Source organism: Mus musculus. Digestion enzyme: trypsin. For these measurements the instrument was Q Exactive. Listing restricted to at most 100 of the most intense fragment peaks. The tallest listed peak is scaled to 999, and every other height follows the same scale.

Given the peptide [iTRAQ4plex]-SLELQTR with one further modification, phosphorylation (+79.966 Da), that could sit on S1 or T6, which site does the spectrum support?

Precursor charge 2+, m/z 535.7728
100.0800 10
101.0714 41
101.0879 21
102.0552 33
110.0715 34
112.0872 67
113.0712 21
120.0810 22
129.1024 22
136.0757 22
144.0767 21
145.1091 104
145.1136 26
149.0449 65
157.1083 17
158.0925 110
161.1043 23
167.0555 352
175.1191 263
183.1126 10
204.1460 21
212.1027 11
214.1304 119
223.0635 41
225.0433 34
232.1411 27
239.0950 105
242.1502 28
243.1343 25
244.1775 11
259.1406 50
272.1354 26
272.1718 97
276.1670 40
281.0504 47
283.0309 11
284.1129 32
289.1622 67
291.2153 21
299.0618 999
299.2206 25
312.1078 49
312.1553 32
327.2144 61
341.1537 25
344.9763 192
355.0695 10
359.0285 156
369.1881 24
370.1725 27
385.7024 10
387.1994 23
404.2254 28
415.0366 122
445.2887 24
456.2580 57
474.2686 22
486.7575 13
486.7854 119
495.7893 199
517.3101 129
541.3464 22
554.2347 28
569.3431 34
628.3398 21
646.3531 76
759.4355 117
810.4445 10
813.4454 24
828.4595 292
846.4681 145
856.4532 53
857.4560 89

The modification must be on S1, not on T6, to fit y4 at 517.3101, y5 at 646.3531 and y6 at 759.4355. The residue carrying it is S1: [iTRAQ4plex]-S[Phospho]LELQTR.

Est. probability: 0.99
Matched peaks:
- 175.1191: y1
- 276.1670: y2
- 404.2254: y3
- 517.3101: y4
- 646.3531: y5
- 759.4355: y6
- 312.1078: b1
- 554.2347: b3
- 157.1083: y1-H2O
- 158.0925: y1-NH3
- 259.1406: y2-NH3
- 387.1994: y3-NH3
- 628.3398: y5-H2O
- 327.2144: b2-H3PO4
- 456.2580: b3-H3PO4
- 569.3431: b4-H3PO4
- 284.1129: a1
- 486.7854: prec-H3PO4^2+
- 101.0714: imm. Q
- 102.0552: imm. E
- 112.0872: imm. R-NH3
- 145.1091: cleaved tag